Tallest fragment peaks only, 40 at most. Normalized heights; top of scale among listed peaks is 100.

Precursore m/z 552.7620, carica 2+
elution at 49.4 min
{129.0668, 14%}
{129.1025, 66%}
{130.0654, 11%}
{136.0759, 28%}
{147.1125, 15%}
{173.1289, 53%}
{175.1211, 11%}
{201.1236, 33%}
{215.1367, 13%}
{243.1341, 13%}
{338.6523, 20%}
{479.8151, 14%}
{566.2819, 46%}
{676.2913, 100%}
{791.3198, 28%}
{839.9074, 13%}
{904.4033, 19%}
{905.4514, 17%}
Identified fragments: 173.1289 = a2 | 175.1211 = y1 | 201.1236 = b2 | 338.6523 = y6^2 | 676.2913 = y6 | 791.3198 = y7 | 904.4033 = y8
Leading candidate: SLIDPDSDSR
Posterior probability: 0.90
Not ruled out: nothing close
Chemical formula: C44H73N13O20
Explained intensity: 51%
Precursor neutral mass: 1103.509 Da
Order taken from the database: S1-L2, P5-S9

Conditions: Organism: Mus musculus. Digestion of the proteins employed trypsin. Fragmentation by HCD; spectra measured on Orbitrap Exploris 480.